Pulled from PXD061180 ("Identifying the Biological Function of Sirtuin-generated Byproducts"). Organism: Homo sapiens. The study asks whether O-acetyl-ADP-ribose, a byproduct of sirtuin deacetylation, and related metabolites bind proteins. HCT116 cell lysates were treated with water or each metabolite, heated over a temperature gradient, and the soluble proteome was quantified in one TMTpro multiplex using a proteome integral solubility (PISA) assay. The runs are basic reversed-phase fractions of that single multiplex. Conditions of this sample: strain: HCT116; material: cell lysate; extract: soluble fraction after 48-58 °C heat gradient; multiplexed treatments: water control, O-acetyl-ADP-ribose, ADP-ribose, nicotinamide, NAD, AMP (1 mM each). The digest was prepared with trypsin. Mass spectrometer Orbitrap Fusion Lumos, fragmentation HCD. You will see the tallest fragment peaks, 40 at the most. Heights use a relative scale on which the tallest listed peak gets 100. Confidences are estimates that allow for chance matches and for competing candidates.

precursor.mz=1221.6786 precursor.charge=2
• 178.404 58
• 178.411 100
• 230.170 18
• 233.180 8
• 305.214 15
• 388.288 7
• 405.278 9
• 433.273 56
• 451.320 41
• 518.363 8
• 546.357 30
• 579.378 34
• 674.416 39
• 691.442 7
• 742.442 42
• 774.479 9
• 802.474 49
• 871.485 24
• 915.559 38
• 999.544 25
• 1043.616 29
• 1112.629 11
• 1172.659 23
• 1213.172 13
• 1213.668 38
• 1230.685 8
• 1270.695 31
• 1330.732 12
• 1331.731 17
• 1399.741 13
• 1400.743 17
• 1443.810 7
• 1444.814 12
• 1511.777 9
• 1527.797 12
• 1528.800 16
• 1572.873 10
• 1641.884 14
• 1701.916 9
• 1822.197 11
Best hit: (tmtpro)-QLQQLQEGTLQEYQK(tmtpro) (near certain)
Modified residues: a TMTpro tag on the N-terminus and a TMTpro tag on K15
Error: +0.6 ppm
Explained intensity: 72%
Protein match: Sin3 histone deacetylase corepressor complex component SDS3 (SUDS3, Q9H7L9)
Position in protein: 83-97
Protein's organism: Homo sapiens
Observed mass: 2441.343 Da
Order taken from the database: none
Peak identities:
mz,ion
305.214,whole tag
405.278,a1
433.273,b1
451.320,y1
518.363,a2
546.357,b2
579.378,y2
674.416,b3
742.442,y3
774.479,a4
802.474,b4
871.485,y4
915.559,b5
999.544,y5
1043.616,b6
1112.629,y6
1172.659,b7
1213.172,p-NH3(2+)
1213.668,y7
1270.695,y8
1330.732,b9
1331.731,b9 isotope
1399.741,y9
1400.743,y9 isotope
1443.810,b10
1444.814,b10 isotope
1527.797,y10
1528.800,y10 isotope